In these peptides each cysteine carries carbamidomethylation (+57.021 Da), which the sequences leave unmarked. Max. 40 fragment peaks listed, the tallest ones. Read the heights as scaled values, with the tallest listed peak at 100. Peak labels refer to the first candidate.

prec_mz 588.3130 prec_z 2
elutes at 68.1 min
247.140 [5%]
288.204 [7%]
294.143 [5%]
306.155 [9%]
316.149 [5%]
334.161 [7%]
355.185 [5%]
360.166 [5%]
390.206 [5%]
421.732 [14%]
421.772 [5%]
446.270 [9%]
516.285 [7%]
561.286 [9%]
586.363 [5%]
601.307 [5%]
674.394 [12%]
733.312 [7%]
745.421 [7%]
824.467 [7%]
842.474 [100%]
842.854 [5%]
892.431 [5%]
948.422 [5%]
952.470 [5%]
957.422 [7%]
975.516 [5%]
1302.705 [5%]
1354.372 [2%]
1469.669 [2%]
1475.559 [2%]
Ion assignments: 288.20 y2, 446.27 y4, 674.39 y6, 745.42 y7, 842.47 y8, 334.16 b2, 824.47 y8-H2O, 316.15 b2-H2O, 306.16 a2
ID: FWPAIDSALR (99%)
Molecular formula: C56H82N14O14
Theoretical neutral mass: 1174.6135 Da
Explained intensity: 59%
Precursor neutral mass: 1174.611 Da

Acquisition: Sampled organism(s): Oncorhynchus mykiss. Proteins were subjected to digestion with trypsin. The measurements were made on TripleTOF 5600.